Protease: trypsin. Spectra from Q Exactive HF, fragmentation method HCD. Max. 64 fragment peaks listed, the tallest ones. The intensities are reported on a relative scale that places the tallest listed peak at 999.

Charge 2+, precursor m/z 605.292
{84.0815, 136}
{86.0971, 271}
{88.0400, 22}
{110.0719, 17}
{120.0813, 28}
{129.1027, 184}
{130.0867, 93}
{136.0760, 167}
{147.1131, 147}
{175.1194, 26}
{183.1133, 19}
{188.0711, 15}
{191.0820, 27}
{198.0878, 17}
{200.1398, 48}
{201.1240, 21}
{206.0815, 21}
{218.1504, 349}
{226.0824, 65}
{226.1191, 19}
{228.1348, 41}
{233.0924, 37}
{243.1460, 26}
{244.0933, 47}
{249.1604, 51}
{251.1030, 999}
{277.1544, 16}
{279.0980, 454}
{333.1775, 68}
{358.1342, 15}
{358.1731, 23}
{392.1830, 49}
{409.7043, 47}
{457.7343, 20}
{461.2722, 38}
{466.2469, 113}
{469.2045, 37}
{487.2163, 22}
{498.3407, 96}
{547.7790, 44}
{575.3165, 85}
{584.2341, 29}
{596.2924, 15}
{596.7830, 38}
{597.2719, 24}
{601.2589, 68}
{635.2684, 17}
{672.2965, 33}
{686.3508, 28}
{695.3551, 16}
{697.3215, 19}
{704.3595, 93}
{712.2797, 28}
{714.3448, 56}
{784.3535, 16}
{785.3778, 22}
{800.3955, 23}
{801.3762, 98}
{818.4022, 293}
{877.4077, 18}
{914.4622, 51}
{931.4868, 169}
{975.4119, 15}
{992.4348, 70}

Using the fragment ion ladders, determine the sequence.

The precursor is at m/z 605.292, its charge is 2+, and its neutral mass is 1208.569 Da.

y ladder as read from the C-terminus, with water plus a proton (19.018) as the base:
y1 147.1131: +128.0953 = K
y2 218.1504: +71.0373 = A
y3 333.1775: +115.0271 = D
y4 461.2722: +128.0947 = K
y5 575.3165: +114.0443 = N
y6 704.3595: +129.0430 = E
y7 818.4022: +114.0427 = N
y8 931.4868: +113.0846 = L/I
How far from the last y ion to MH+? 278.09 = a gap that could be D + Y, or F + M, or M + M(+15.99)

b series, reading in from the N-terminus, initial value a proton (1.007):
b2 279.0980: +278.0907 = a gap that could be D + Y, or F + M, or M + M(+15.99)
b3 392.1830: +113.0850 = L/I
b5 635.2684: +243.0854 = a gap that could be D + Q, or E + N, or G + W
b7 877.4077: +242.1393 = a gap that could be E + L/I, or K + N
b8 992.4348: +115.0271 = D
From: last b ion; to: whole peptide (MH+ - H2O); difference: 199.13 = a gap that could be A + K

Reading, N- to C-terminus: [278.0907 Da]LNENKDAK (unresolved stretches are given as masses). I and L are not distinguished.

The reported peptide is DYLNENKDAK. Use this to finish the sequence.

- DY: calculated 278.090, observed 278.0907
Calculated mass 1208.567 Da; observed 1208.569 Da.

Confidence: 99%
Peak labels:
- y(1), 147.1131
- y(2), 218.1504
- y(3), 333.1775
- y(4), 461.2722
- y(5), 575.3165
- y(6), 704.3595
- y(7), 818.4022
- y(7)(2+), 409.7043
- y(8), 931.4868
- y(8)(2+), 466.2469
- y(9)(2+), 547.7790
- b(2), 279.0980
- b(3), 392.1830
- b(5), 635.2684
- b(7), 877.4077
- b(8), 992.4348
- y(1)-18, 129.1027
- y(1)-17, 130.0867
- y(2)-18, 200.1398
- y(2)-17, 201.1240
- y(6)-18, 686.3508
- y(7)-18, 800.3955
- y(7)-17, 801.3762
- y(8)-17, 914.4622
- y(8)-17(2+), 457.7343
- b(8)-17, 975.4119
- a(1), 88.0400
- a(2), 251.1030
- precursor-18(2+), 596.2924
- precursor-17(2+), 596.7830
- internal-NE-18, 226.0824
- internal-LN, 228.1348
- internal-NK, 243.1460
- internal-NE, 244.0933
- internal-YL-28, 249.1604
- internal-YL, 277.1544
- internal-NEN, 358.1342
- internal-NKD, 358.1731
- internal-ENKD, 487.2163
- imm. K-17, 84.0815
- imm. L/I, 86.0971
- imm. Y, 136.0760